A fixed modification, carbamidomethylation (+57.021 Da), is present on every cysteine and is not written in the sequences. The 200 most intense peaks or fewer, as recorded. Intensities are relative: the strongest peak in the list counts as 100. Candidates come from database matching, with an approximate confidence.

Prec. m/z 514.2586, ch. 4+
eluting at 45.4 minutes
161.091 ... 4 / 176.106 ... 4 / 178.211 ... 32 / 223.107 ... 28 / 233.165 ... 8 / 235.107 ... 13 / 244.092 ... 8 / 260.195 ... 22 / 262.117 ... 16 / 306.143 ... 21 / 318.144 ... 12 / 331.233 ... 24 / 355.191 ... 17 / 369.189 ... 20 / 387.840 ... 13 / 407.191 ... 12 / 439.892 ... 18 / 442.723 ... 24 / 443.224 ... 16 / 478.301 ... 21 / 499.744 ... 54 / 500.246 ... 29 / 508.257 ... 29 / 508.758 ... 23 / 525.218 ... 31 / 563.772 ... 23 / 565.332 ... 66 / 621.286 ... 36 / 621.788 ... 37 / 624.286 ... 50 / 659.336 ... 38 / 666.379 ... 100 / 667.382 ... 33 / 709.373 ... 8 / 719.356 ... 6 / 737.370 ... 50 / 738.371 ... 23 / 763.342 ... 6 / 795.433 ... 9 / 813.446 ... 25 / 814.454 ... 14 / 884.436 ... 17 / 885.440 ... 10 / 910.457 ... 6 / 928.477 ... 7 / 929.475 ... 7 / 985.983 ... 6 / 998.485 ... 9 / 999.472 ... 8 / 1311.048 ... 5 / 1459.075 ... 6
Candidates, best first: {"SYHHVLFNQDFTSFALK": "near certain"}
Formula: C97H136N24O26; Calculated monoisotopic mass: 2053.0058 Da; Precursor error: -0.2 ppm; Share of listed intensity explained: 79%; Protein: Extracellular solute-binding protein, family protein 5, putative (MSMEG_0643, A0QQ65); Residues: 535-551; Residues the ladder does not order: S1-H4, L16-K17
Peaks accounted for:
mz,ion
223.107,a2
235.107,int(SF)
244.092,int(QD)
260.195,y2
262.117,int(FN)
306.143,int(SFA)
331.233,y3
369.189,b6²⁺
407.191,int(TSFA)
442.723,b7²⁺
443.224,b7²⁺ iso1
478.301,y4
499.744,b8²⁺
500.246,b8²⁺ iso1
525.218,b4
563.772,b9²⁺
565.332,y5
621.286,b10²⁺
621.788,b10²⁺ iso1
624.286,b5
666.379,y6
667.382,y6 iso1
709.373,a6
719.356,b6-H2O
737.370,b6
738.371,b6 iso1
795.433,y7-H2O
813.446,y7
814.454,y7 iso1
884.436,b7
885.440,b7 iso1
910.457,y8-H2O
928.477,y8
929.475,y8 iso1
998.485,b8

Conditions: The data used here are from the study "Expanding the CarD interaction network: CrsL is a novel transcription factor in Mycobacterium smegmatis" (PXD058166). organism=Mycolicibacterium smegmatis. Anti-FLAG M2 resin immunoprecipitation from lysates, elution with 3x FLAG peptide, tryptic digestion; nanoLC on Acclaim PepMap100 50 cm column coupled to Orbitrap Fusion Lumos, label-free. Experimental condition: material: cells; genotype: wild type (untagged); time: stationary phase (24 h); medium: Middlebrook 7H9 with 0.2% glycerol and 0.05% Tween 80; extract: anti-FLAG immunoprecipitation eluate. Proteolytic enzyme: trypsin. MS2 spectra: HCD, acquired on Orbitrap Fusion Lumos.